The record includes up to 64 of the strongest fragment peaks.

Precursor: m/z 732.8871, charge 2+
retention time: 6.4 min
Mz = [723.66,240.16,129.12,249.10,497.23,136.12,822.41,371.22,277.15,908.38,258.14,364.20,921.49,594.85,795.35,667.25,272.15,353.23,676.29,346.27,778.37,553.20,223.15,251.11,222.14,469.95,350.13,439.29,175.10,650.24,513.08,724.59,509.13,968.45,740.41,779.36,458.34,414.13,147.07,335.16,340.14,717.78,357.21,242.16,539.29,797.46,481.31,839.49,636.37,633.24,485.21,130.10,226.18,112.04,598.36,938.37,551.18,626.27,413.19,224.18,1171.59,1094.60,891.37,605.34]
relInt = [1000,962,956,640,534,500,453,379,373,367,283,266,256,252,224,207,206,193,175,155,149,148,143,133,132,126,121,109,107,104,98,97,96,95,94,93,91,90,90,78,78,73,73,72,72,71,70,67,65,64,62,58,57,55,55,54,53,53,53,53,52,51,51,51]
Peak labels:
y1 +K	147.07
y3 +YE	439.29
y4 +N	553.20
y5 +N	667.25
y6 +Q	795.35
y7 +L	908.38
y9 +SV	1094.60
b2 +EK	258.14
b3 +I	371.22
b4 +S	458.34
y1-H2O	129.12
y5-NH3	650.24
y6-NH3	778.37
y7-NH3	891.37
b2-H2O	240.16
b3-H2O	353.23
b5-H2O	539.29
b10-H2O	1171.59
precursor-H2O^2	723.66
imm(Y)	136.12
y6-NH3+i	779.36
What it could be:
  EKISVLQNNYEK (highly likely, 95%)
PTMs: none; Chemical formula: C64H105N17O22; Calculated monoisotopic mass: 1463.7620 Da; Precursor mass error: -1.6 ppm; Explained intensity: 50%; Backbone bonds with an ion: 9 of 11; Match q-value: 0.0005; Observed mass: 1463.760 Da; Stretches of unproven order: E1-K2, Y10-E11

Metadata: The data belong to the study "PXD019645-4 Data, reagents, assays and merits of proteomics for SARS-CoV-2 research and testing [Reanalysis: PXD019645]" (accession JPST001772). Spectral libraries for DIA and PRM assays of viral proteins were also generated. The proteins underwent trypsin digestion. Data were collected on Orbitrap Fusion Lumos. Fragment m/z values are accurate only to about 0.5.